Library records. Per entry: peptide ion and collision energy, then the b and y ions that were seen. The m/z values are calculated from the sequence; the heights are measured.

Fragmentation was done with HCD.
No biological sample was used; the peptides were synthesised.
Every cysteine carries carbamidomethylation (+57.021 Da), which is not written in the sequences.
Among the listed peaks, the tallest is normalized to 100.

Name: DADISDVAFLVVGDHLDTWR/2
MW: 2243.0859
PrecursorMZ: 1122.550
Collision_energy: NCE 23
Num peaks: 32
175.119 17 y1
302.098 13 b3
361.198 7 y2
415.182 7 b4
462.246 31 y3
502.214 4 b5
577.273 17 y4
617.241 15 b6
690.357 10 y5
716.310 28 b7
729.380 3 y12^2+
764.899 3 y13^2+
787.347 40 b8
814.433 23 y14^2+
827.416 26 y6
871.947 4 y15^2+
915.463 15 y16^2+
934.415 39 b9
942.443 21 y7
942.455 21 b18^2+
972.005 25 y17^2+
999.464 100 y8
1029.518 11 y18^2+
1047.499 45 b10
1065.037 21 y19^2+
1098.533 81 y9
1146.568 45 b11
1197.601 57 y10
1245.636 22 b12
1310.685 24 y11
1457.754 24 y12
1528.791 20 y13

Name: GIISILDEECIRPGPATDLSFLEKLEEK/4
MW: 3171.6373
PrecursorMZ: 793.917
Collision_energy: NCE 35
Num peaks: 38
147.113 34 y1
171.113 100 b2
259.145 7 y6^3+
276.155 38 y2
284.197 60 b3
371.229 73 b4
405.198 31 y3
444.755 7 y7^2+
484.313 10 b5
518.282 83 y4
518.290 83 y8^2+
561.806 9 y9^2+
618.348 12 y10^2+
646.377 64 y5
726.385 7 y12^2+
775.420 51 y6
810.430 22 y14^2+
861.448 4 b16^2+
887.467 22 y16^2+
888.504 55 y7
897.118 7 y23^3+
965.518 37 y17^2+
966.504 18 b26^3+
969.485 10 b18^2+
970.509 5 b9
1022.060 16 y18^2+
1035.572 31 y8
1102.075 25 y19^2+
1122.604 57 y9
1143.078 6 b21^2+
1166.596 28 y20^2+
1231.118 24 y21^2+
1235.688 20 y10
1288.631 49 y22^2+
1345.173 29 y23^2+
1350.715 15 y11
1451.763 8 y12
1773.927 12 y16

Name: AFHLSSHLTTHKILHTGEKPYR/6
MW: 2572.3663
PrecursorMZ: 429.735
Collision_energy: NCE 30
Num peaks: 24
175.119 38 y1
218.121 35 y3^2+
219.113 9 b2
282.169 7 y4^2+
284.152 7 y7^3+
338.182 33 y2
356.172 19 b3
375.201 27 y6^2+
405.228 13 y10^3+
425.725 35 y7^2+
435.235 100 y3
447.926 13 y11^3+
493.612 9 y12^3+
494.254 40 y8^2+
527.295 28 y13^3+
548.283 10 b10^2+
550.796 32 y9^2+
560.978 19 y14^3+
563.330 21 y4
607.338 24 y10^2+
671.385 11 y11^2+
692.373 9 y5
749.394 23 y6
850.442 16 y7

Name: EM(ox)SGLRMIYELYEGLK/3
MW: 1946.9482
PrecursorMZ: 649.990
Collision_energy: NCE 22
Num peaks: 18
147.113 9 y1
277.085 14 b2
317.218 8 y3
361.708 5 y6^2+
446.261 14 y4
467.728 14 b8^2+
507.761 52 y8^2+
549.260 15 b9^2+
609.324 61 y5
707.874 27 y11^2+
722.408 74 y6
764.416 7 y12^2+
792.926 26 y13^2+
836.442 90 y14^2+
851.451 64 y7
901.429 6 b15^2+
1014.514 100 y8
1127.598 5 y9

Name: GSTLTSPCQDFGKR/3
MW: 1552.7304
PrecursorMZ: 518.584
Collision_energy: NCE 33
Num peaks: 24
145.061 4 b2
175.119 7 y1
246.108 3 b3
254.156 5 y4^2+
303.214 1 y2
311.669 1 y5^2+
359.193 1 b4
360.235 7 y3
375.698 1 y6^2+
455.714 8 y7^2+
460.240 1 b5
504.240 100 y8^2+
507.304 15 y4
547.272 1 b6
547.756 32 y9^2+
598.280 25 y10^2+
622.331 11 y5
654.822 7 y11^2+
705.346 2 y12^2+
750.389 12 y6
910.420 9 y7
1007.473 15 y8
1094.505 3 y9
1195.552 2 y10

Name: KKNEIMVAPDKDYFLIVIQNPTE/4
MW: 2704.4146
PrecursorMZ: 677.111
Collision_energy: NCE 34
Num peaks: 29
129.102 52 b2^2+
148.060 60 y1
249.108 24 y2
257.197 4 b2
346.161 82 y3
371.240 2 b3
372.707 2 b6^2+
422.241 5 b7^2+
457.760 13 b8^2+
460.204 23 y4
500.283 5 b4
560.620 5 b14^3+
588.262 6 y5
598.315 12 b15^3+
613.367 17 b5
636.010 4 b16^3+
685.361 7 b12^2+
701.346 5 y6
744.407 17 b6
766.893 25 b13^2+
787.428 6 b20^3+
800.415 6 y7
840.427 65 b14^2+
843.476 36 b7
896.969 100 b15^2+
914.513 35 b8
953.511 53 b16^2+
1003.045 27 b17^2+
1059.587 8 b18^2+

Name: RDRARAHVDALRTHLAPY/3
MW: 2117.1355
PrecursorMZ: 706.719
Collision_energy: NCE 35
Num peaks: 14
182.081 12 y1
272.135 25 b2
279.134 100 y2
328.191 3 b5^2+
350.171 9 y3
432.239 2 b7^2+
481.773 5 b8^2+
539.287 15 b9^2+
845.960 8 y15^2+
924.011 12 y16^2+
1041.584 27 y9
1156.611 5 y10
1255.679 4 y11
1392.738 3 y12

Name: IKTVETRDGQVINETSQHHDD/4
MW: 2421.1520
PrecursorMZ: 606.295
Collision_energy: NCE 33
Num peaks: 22
134.045 40 y1
242.186 73 b2
249.072 19 y2
343.234 17 b3
369.644 18 y6^2+
386.131 80 y3
420.168 28 y7^2+
523.190 68 y4
541.710 23 y9^2+
564.804 89 b10^2+
614.338 95 b11^2+
670.880 20 b12^2+
693.982 12 y18^3+
727.665 57 y19^3+
738.280 86 y6
770.363 29 y20^3+
792.423 23 b14^2+
839.328 79 y7
968.370 39 y8
990.936 37 y17^2+
1082.413 100 y9
1195.497 24 y10

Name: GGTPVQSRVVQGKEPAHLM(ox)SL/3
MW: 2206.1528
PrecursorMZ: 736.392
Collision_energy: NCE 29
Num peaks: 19
110.071 17 Imm-H
132.102 19 y1
216.098 48 b3
366.169 27 y3
583.817 12 b12^2+
616.312 23 y5
687.349 21 y6
712.386 24 b14^2+
712.882 21 y13^2+
784.402 54 y7
834.448 17 y15^2+
864.961 23 b17^2+
882.479 16 b9
898.478 33 y16^2+
921.503 26 b18^2+
948.012 26 y17^2+
981.548 16 b10
996.538 100 y18^2+
1098.561 25 y10